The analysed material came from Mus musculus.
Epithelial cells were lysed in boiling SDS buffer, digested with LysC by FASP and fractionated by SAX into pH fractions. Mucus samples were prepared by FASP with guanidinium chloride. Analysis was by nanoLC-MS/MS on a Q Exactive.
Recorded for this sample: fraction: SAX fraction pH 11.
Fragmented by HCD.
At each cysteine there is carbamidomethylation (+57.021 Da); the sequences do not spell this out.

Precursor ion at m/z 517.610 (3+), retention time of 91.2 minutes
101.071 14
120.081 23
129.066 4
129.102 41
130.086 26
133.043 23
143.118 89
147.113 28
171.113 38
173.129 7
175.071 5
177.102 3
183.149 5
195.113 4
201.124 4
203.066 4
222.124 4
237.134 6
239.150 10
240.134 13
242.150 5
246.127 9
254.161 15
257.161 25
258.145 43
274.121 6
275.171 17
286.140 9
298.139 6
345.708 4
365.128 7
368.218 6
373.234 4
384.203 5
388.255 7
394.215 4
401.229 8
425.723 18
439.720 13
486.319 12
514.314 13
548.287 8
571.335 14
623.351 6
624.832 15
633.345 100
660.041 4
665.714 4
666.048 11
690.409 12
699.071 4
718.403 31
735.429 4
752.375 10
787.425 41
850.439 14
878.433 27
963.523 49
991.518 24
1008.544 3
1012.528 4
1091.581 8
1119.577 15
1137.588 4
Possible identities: {"VADPRFIGFCIQK": "99%"}
Modifications: only the fixed ones; Elemental formula: C71H111N19O18S; Calculated monoisotopic mass: 1549.8075 Da; Matched intensity: 63%; From protein: UDP-N-acetylhexosamine pyrophosphorylase (Uap1, Q91YN5); Taxon: Mus musculus; Precursor neutral mass: 1549.808 Da; Order not shown by the fragments: V1-A2, P4-R5, F6-I7, G8-F9
Matched peaks:
101.07,imm. Q
120.08,imm. F
129.10,y1-H2O
130.09,y1-NH3
133.04,imm. C(cam)
143.12,a2
147.11,y1
171.11,b2
242.15,internal-IQ
246.13,internal-CI-CO
254.16,internal-PR
257.16,y2-H2O
258.15,a3
274.12,internal-CI
275.17,y2
286.14,b3
365.13,internal-GFC
388.26,y3
401.23,internal-PRF
514.31,internal-PRFI
548.29,y4
571.34,internal-PRFIG
624.83,y10-NH3²⁺
633.35,y10²⁺
718.40,internal-PRFIGF
752.38,y6
1012.53,y8